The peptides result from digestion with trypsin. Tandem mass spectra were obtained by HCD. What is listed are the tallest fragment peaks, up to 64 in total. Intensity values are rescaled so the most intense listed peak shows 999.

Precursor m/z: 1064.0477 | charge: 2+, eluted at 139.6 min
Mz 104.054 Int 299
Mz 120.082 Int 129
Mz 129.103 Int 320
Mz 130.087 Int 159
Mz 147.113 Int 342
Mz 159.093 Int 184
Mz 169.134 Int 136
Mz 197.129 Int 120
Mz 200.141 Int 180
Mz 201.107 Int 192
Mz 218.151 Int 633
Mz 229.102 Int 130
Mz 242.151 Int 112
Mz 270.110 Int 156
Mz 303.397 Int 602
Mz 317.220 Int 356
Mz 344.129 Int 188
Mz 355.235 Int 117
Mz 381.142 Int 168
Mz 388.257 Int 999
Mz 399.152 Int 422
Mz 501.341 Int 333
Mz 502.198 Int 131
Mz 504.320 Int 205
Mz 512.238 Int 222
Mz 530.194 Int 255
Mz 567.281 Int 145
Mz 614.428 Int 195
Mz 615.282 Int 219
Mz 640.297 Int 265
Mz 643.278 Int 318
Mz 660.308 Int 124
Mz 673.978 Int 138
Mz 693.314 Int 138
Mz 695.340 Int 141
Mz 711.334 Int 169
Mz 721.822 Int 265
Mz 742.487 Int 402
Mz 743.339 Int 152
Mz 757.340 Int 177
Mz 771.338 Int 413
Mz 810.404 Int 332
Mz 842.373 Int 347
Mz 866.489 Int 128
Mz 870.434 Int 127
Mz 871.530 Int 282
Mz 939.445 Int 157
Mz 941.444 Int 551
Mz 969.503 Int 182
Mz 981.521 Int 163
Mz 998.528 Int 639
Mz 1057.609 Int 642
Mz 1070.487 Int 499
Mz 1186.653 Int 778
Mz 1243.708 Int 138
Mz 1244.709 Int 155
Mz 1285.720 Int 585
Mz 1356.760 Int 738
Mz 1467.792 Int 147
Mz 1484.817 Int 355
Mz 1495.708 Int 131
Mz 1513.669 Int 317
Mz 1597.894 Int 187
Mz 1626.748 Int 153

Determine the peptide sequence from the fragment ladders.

The precursor at m/z 1064.0477, charge 2+, has a neutral mass of 2126.081 Da.

Reading the y ions from the C-terminus, with water plus a proton (19.018) as the start:
y1 147.113: +128.095 = K
y2 218.151: +71.038 = A
y3 317.220: +99.069 = V
y4 388.257: +71.037 = A
y5 501.341: +113.084 = L/I
y6 614.428: +113.087 = L/I
y(n) 742.487: +128.059 = possibly Q, or A + G
y(n) 871.530: +129.043 = E
y(n) 1057.609: +186.079 = W
y(n) 1186.653: +129.044 = E
y(n) 1285.720: +99.067 = V
y(n) 1356.760: +71.040 = A
y(n) 1484.817: +128.057 = Q
y(n) 1597.894: +113.077 = L/I
Last y ion to MH+: 529.19 = an unresolved gap

b series | from N-terminus | start H+ (1.007):
b2 229.102: +228.095 = possibly D + L/I, or E + V, or M + P, or N + N
b3 344.129: +115.027 = possibly D
b(n) 530.194: +186.065 = possibly W, or A + D, or E + G
b(n) 643.278: +113.084 = L/I
b(n) 771.338: +128.060 = Q
b(n) 842.373: +71.035 = A
b(n) 941.444: +99.071 = V
b(n) 1070.487: +129.043 = E
b(n) 1513.669: +443.182 = an unresolved gap
b(n) 1626.748: +113.079 = L/I

So far the sequence reads (228.095 Da)(115.027 Da)(186.065 Da)LQAVEWE(128.059 Da)LLAVAK, with masses in place of the unread parts. Any L could be I.

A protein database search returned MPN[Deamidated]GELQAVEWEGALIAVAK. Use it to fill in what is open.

MP accounts for the 228.095 gap (calc. 228.093).
N[Deamidated] accounts for the 115.027 gap (calc. 115.027).
GE accounts for the 186.065 gap (calc. 186.064).
GA accounts for the 128.059 gap (calc. 128.059).
Peptide mass: 2126.072 Da (calculated).

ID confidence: confident
Fragment annotation: [(104.05, "immonium M"), (129.10, "y1-H2O"), (130.09, "y1-NH3"), (147.11, "y1"), (159.09, "immonium W"), (200.14, "y2-H2O"), (201.11, "a2"), (218.15, "y2"), (229.10, "b2"), (242.15, "internal-LQ"), (270.11, "internal-PN[Deamidated]G"), (317.22, "y3"), (344.13, "b3"), (355.24, "internal-GALI"), (388.26, "y4"), (399.15, "internal-PN[Deamidated]GE"), (501.34, "y5"), (502.20, "a5"), (512.24, "internal-PN[Deamidated]GEL"), (530.19, "b5"), (614.43, "y6"), (615.28, "a6"), (640.30, "internal-PN[Deamidated]GELQ"), (643.28, "b6"), (742.49, "y8"), (743.34, "a7"), (771.34, "b7"), (842.37, "b8"), (871.53, "y9"), (941.44, "b9"), (998.53, "y19²⁺"), (1057.61, "y10"), (1070.49, "b10"), (1186.65, "y11"), (1285.72, "y12"), (1356.76, "y13"), (1467.79, "y14-NH3"), (1484.82, "y14"), (1513.67, "b14"), (1597.89, "y15"), (1626.75, "b15")]